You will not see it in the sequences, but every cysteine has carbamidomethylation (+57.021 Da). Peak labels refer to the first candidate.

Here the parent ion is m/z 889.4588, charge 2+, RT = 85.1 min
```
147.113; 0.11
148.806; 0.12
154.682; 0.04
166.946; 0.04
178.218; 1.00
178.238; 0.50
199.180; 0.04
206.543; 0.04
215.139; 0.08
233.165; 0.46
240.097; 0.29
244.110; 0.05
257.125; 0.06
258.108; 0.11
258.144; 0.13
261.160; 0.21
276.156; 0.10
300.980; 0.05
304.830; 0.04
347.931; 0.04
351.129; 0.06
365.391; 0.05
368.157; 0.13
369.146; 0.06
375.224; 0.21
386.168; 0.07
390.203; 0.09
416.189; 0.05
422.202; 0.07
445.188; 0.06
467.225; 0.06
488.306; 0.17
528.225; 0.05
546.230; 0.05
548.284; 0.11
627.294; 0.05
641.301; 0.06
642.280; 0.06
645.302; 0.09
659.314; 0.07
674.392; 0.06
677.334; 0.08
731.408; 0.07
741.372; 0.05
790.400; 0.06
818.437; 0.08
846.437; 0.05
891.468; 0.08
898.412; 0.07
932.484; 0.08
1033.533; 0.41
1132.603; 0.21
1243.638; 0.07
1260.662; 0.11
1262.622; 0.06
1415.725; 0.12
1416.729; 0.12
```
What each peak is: 147.11 is y_1 | 276.16 is y_2 | 375.22 is y_3 | 488.31 is y_4 | 674.39 is y_5 | 731.41 is y_6 | 818.44 is y_7 | 932.48 is y_8 | 1033.53 is y_9 | 1132.60 is y_10 | 1260.66 is y_11 | 261.16 is b_2 | 390.20 is b_3 | 846.44 is b_7 | 258.14 is y_2-H2O | 1243.64 is y_11-NH3 | 233.17 is a_2 | 368.16 is internal EQQ-H2O | 386.17 is internal EQQ
Hits: {"FIEQQVTNSGWIVEK": 0.99}
Molecular formula: C81H124N20O25
Precursor error: -0.9 ppm
Bonds covered: 13 of 14
Precursor neutral mass: 1776.903 Da

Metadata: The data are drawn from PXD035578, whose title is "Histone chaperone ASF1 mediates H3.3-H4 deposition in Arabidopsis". organism=Arabidopsis thaliana. Sample details: strain: Col-0; method: IP-MS, 140 min gradient, Orbitrap. Protease for the digest: trypsin. The fragmentation method was HCD.